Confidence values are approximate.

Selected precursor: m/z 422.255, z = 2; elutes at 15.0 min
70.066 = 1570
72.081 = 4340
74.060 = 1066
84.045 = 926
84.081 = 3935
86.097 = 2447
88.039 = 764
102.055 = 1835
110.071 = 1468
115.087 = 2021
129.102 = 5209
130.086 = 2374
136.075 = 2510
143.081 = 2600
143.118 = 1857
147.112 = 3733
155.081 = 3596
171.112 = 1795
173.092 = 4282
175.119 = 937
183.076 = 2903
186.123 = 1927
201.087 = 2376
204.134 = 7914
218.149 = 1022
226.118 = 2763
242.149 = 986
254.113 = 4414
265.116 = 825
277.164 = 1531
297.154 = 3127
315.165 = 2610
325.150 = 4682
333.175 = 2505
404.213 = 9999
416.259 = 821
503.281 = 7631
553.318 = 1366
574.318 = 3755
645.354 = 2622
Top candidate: SRAPITAK (90%)
PTMs: none
Chemical formula: C36H66N12O11
Calculated monoisotopic mass: 842.4974 Da
Intensity explained: 19%
Precursor neutral mass: 842.495 Da
Ion assignments: 147.112 (y1); 218.149 (y2); 129.102 (y1-H2O); 130.086 (y1-NH3); 70.066 (imm(P)); 74.060 (imm(T)); 84.081 (imm(K-NH3)); 86.097 (imm(L/I))
Probably co-isolated: EAAAVAEGK, charge 2, m/z 423.22; its peaks: 201.087 (b2); 204.134 (y2); 333.175 (y3); 404.213 (y4); 503.281 (y5); 574.318 (y6); 645.354 (y7)

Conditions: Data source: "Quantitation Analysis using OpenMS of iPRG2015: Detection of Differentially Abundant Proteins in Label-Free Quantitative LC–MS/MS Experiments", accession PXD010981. The sample was taken from Saccharomyces cerevisiae. Recorded for this sample: strain: S288c (ATCC 204508); material: tryptic digest of whole cells with spiked-in protein digests; spike-in mixture: sample 1. For digestion, trypsin was used. For these measurements the instrument was Q Exactive and fragmentation was done by HCD.